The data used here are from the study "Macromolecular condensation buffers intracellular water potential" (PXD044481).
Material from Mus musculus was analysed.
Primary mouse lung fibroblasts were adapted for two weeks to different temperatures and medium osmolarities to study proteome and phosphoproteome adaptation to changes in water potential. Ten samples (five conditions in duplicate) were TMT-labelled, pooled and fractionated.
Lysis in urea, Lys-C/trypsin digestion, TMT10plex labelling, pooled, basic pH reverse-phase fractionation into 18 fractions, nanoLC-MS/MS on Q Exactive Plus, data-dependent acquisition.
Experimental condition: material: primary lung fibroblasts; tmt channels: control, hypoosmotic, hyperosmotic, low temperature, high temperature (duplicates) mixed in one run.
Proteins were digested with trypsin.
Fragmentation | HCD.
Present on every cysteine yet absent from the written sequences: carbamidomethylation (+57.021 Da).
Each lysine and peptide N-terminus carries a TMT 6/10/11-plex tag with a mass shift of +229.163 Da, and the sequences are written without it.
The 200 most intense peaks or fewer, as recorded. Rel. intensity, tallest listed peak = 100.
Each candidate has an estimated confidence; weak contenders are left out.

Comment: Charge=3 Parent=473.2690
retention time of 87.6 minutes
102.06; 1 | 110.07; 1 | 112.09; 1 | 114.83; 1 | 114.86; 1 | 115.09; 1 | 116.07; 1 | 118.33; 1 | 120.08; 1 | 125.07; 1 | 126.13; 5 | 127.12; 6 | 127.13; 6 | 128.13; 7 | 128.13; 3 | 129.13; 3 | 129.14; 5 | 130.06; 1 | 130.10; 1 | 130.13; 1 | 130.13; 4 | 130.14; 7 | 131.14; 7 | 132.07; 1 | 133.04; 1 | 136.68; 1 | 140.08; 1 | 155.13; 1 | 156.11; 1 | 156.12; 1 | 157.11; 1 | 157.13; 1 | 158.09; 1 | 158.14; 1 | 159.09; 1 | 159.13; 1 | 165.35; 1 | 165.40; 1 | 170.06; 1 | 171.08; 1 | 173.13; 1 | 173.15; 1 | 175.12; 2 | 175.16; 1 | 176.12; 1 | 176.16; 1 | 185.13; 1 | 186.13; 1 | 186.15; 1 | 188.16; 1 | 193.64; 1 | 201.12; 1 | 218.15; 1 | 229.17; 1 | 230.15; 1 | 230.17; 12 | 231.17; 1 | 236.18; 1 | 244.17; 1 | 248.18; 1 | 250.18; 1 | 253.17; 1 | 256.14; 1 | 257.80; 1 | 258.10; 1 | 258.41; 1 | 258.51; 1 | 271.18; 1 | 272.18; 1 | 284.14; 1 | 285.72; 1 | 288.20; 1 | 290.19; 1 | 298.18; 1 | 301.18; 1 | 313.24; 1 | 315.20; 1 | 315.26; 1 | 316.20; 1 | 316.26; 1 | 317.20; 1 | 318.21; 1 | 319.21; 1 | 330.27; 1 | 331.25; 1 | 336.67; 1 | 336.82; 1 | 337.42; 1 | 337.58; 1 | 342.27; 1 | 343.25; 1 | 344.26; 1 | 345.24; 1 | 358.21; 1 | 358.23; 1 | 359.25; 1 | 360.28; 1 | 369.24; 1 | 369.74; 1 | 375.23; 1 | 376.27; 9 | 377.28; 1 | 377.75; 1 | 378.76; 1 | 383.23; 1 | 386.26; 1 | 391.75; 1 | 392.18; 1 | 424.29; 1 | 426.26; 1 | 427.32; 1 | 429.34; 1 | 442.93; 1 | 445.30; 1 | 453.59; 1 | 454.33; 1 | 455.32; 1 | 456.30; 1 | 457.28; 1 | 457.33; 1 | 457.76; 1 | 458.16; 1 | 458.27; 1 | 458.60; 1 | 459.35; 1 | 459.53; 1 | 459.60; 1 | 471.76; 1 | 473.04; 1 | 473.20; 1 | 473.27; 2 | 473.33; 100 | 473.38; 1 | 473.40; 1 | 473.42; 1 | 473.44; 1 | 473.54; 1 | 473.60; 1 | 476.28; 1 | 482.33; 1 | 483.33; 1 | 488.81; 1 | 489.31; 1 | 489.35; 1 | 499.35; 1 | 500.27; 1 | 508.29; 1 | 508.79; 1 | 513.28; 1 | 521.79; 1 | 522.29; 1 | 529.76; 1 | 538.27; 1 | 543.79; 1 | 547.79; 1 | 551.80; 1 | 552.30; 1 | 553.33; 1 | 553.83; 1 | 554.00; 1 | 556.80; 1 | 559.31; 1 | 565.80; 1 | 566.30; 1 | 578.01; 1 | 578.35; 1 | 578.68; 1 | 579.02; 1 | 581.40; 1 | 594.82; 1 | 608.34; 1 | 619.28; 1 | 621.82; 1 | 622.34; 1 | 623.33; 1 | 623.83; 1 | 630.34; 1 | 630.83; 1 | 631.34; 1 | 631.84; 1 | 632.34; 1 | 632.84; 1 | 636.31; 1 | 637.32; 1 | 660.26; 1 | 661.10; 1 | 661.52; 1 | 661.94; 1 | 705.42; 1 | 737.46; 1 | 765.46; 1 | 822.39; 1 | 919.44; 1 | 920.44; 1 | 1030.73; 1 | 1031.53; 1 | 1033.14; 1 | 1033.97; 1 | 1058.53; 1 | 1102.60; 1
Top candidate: IRPWCTSLR
Confidence: 0.99
Other candidates: n/a
Elemental formula: C60[13C]4H105N18[15N]O15S | Precursor error: -0.8 ppm | Cleavages seen: 8 of 8 | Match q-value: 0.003
Explained peaks:
- cleaved tag, 230.17
- reporter, 128.13
- reporter, 130.14
- reporter, 131.14
- reporter, 127.13
- reporter, 127.12
- reporter, 126.13
- reporter, 129.14
- reporter, 130.13
- reporter, 129.13
- reporter, 128.13
- y1, 175.12
- parent(3+), 473.27
- b2-NH3, 482.33
- y5, 636.31
- W immonium, 159.09
- y1-NH3, 158.09
- y4, 476.28
- b7(2+), 565.80
- R-NH3 immonium, 112.09
- y7, 919.44
- b1, 343.25
- C(cam) immonium, 133.04
- y3, 375.23
- b6(2+), 522.29
- y2-NH3, 271.18
- y6, 822.39
- b7-H2O(2+), 556.80
- b2(2+), 250.18
- b1 13C, 344.26
- a1, 315.26
- b2-NH3 13C, 483.33
- y8(2+), 538.27
- b4-NH3, 765.46
- y7 13C, 920.44
- b7(2+) 13C, 566.30
- y5 13C, 637.32
- y1 13C, 176.12
- y2, 288.20
- b4-NH3(2+), 383.23
- cleaved tag 13C, 231.17
- y1-H2O, 157.11
- y3-NH3, 358.21
- b4(2+), 391.75
- y4-H2O, 458.27
- reporter, 130.13
- b8(2+), 622.34
- a1 13C, 316.26
- b3-NH3(2+), 290.19
- b6-H2O(2+), 513.28
- y5-NH3, 619.28
- y8-NH3, 1058.53
- y8-NH3(2+), 529.76
- b2, 499.35